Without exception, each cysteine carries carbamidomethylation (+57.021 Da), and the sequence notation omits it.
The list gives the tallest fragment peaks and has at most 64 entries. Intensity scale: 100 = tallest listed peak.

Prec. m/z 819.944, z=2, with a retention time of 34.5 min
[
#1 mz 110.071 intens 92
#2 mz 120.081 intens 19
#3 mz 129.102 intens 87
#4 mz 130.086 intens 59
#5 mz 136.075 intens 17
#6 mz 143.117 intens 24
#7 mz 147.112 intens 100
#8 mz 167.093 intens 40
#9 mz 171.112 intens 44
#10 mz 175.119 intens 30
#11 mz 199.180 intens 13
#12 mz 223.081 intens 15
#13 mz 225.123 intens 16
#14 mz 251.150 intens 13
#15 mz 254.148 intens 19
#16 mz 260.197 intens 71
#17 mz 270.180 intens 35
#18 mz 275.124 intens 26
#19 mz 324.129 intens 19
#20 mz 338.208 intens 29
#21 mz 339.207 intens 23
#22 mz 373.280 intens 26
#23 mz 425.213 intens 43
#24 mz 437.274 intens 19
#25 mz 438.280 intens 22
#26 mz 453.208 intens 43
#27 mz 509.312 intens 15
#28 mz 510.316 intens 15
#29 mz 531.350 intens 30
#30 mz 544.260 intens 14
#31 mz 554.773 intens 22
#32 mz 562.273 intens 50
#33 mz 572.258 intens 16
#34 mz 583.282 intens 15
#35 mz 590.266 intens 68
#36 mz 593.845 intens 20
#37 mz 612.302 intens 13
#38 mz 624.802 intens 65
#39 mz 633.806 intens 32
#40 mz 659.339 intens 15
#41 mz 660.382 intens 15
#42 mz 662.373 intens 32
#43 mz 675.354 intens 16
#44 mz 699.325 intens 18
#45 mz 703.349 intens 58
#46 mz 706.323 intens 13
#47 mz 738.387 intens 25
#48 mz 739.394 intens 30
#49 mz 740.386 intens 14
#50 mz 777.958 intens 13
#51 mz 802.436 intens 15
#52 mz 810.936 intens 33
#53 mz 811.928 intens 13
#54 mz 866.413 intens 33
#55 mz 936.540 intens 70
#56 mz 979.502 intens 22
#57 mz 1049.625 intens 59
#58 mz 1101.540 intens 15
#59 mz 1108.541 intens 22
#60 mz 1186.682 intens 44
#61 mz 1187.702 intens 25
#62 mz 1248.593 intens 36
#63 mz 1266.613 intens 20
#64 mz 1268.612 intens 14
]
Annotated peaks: y1 at 147.112 | y2 at 260.197 | y3 at 373.280 | y5 at 531.350 | y8 at 936.540 | y9 at 1049.625 | y10 at 1186.682 | y10^2 at 593.845 | y11^2 at 662.373 | b4 at 453.208 | b5 at 590.266 | b6 at 703.349 | b7 at 866.413 | b8 at 979.502 | b9 at 1108.541 | b9^2 at 554.773 | b10^2 at 583.282 | b11 at 1266.613 | b11^2 at 633.806 | y1-18 at 129.102 | y1-17 at 130.086 | b5-18 at 572.258 | b11-18 at 1248.593 | b11-18^2 at 624.802 | a4 at 425.213 | a5 at 562.273 | a6 at 675.354 | parent-18^2 at 810.936 | int HI at 251.150 | int HH at 275.124 | imm(H) at 110.071 | imm(Y) at 136.075
Best candidate: LSDHHIYLEGTLLK
ID confidence: firm, 99%
Alternative assignments: nothing close
PTMs: none
Chemical formula: C75H119N19O22
Theoretical neutral mass: 1637.8777 Da
Cleavages seen: 11 of 13
Observed mass: 1637.873 Da

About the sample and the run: This one is from Homo sapiens. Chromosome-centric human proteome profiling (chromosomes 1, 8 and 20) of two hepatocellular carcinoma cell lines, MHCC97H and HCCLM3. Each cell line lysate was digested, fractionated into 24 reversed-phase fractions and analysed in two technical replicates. Experimental condition: run type: fraction series; strain: HCCLM3; material: cells; health: hepatocellular carcinoma; method: Q Exactive, data-dependent LC-MS/MS. Precursor fragmentation: HCD.